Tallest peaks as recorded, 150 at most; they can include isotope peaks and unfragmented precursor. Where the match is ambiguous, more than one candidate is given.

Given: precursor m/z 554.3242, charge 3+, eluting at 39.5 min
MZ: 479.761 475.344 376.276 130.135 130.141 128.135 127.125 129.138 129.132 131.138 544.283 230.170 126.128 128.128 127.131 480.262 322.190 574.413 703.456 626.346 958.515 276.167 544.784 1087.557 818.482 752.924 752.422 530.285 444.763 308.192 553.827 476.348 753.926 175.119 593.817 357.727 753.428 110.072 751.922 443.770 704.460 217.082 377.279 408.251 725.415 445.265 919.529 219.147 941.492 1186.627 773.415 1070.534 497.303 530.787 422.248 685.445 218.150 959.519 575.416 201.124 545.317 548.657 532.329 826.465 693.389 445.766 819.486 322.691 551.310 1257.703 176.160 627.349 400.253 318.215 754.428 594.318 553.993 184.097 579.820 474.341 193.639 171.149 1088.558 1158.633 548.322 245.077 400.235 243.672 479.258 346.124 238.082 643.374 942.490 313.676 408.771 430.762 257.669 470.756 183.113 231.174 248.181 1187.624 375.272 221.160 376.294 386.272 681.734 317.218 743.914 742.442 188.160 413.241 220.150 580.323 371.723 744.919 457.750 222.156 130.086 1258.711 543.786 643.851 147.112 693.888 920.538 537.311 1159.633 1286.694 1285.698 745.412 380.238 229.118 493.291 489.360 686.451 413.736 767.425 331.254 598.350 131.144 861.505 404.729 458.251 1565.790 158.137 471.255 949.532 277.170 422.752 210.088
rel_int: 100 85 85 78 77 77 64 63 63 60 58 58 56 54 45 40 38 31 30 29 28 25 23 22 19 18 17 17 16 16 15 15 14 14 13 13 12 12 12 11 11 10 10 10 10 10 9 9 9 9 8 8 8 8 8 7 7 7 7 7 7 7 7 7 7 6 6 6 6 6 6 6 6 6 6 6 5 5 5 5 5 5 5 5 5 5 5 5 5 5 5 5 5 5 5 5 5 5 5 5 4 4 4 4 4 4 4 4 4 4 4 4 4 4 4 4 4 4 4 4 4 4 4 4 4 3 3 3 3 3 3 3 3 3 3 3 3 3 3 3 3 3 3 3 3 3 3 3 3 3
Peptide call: [TMT6plex]-RQEVTDEVVK[TMT6plex]
How sure: confident, 99%
Runners-up: none
Error: -3.2 ppm
Matched intensity: 76%
Backbone bonds with an ion: 9 of 9
Source protein: Tryptophan--tRNA ligase, cytoplasmic (WARS1, A0A9L0R368)
Residues: 444-453
Measured neutral mass: 1659.951 Da
Fragment annotation: 126.128 reporter ion, 127.125 reporter ion, 127.131 reporter ion, 128.128 reporter ion, 128.135 reporter ion, 129.132 reporter ion, 129.138 reporter ion, 130.135 reporter ion, 130.141 reporter ion, 131.138 reporter ion, 131.144 reporter ion, 183.113 internal VT-H2O, 193.639 b(1)++, 201.124 internal VT, 217.082 internal TD, 229.118 internal EV, 230.170 cleaved tag, 231.174 cleaved tag M+1, 245.077 internal DE, 257.669 b(2)++, 313.676 b(3)-NH3++, 322.190 b(3)++, 322.691 b(3)++ M+1, 346.124 internal TDE, 371.723 b(4)++, 376.276 y(1)+, 377.279 y(1)+ M+1, 386.272 b(1)+, 413.241 b(5)-H2O++, 413.736 b(5)-NH3++, 422.248 b(5)++, 422.752 b(5)++ M+1, 470.756 b(6)-H2O++, 471.255 b(6)-H2O++ M+1, 475.344 y(2)+, 476.348 y(2)+ M+1, 479.761 b(6)++, 480.262 b(6)++ M+1, 497.303 b(2)-NH3+, 544.283 b(7)++, 544.784 b(7)++ M+1, 548.322 parent-H2O+++, 548.657 parent-H2O+++ M+1, 574.413 y(3)+, 575.416 y(3)+ M+1, 593.817 b(8)++, 594.318 b(8)++ M+1, 626.346 b(3)-NH3+, 627.349 b(3)-NH3+ M+1, 643.374 b(3)+, 685.445 y(4)-H2O+, 686.451 y(4)-H2O+ M+1, 703.456 y(4)+, 704.460 y(4)+ M+1, 725.415 b(4)-NH3+, 742.442 b(4)+, 818.482 y(5)+, 819.486 y(5)+ M+1, 826.465 b(5)-NH3+, 919.529 y(6)+, 920.538 y(6)+ M+1, 941.492 b(6)-NH3+, 942.490 b(6)-NH3+ M+1, 958.515 b(6)+, 959.519 b(6)+ M+1, 1070.534 b(7)-NH3+, 1087.557 b(7)+, 1088.558 b(7)+ M+1, 1158.633 a(8)+, 1159.633 a(8)+ M+1, 1186.627 b(8)+, 1187.624 b(8)+ M+1, 1257.703 a(9)+, 1258.711 a(9)+ M+1, 1285.698 b(9)+, 1286.694 b(9)+ M+1

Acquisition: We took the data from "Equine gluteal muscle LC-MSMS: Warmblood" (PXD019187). Taxonomy: Equus caballus. The proteins were cleaved with trypsin. MS used: Q Exactive HF.